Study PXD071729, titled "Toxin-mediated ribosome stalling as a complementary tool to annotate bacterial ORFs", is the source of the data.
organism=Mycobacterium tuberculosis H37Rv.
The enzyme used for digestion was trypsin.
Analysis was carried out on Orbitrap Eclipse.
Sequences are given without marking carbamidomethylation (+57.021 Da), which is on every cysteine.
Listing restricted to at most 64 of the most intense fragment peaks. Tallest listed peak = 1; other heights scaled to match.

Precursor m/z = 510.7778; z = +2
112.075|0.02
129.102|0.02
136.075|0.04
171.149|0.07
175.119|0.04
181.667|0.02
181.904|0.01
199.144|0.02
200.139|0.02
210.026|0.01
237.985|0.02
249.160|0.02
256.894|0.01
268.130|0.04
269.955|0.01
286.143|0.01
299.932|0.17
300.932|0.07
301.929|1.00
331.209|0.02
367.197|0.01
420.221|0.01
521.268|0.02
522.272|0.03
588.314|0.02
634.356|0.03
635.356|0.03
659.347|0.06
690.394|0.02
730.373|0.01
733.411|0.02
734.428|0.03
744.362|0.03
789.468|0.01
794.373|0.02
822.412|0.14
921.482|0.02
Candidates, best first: {"VVYAQEGVR": "99%"}
Molecular formula: C45H73N13O14; Calculated mass: 1019.5400 Da; Explained intensity: 21%; Cleavages seen: 6 of 8; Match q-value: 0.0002; From protein: TIGR04338 family metallohydrolase (Rv0185, O07429); Protein positions: 161-169; Protein's organism: Mycobacterium tuberculosis; Measured neutral mass: 1019.541 Da; Stretches of unproven order: Q5-E6, G7-V8
Identified fragments: y1 (175.119), y3 (331.209), y5 (588.314), y6 (659.347), y7 (822.412), y8 (921.482), b2 (199.144), y5-NH3^2 (286.143), a2 (171.149), immonium Y (136.075)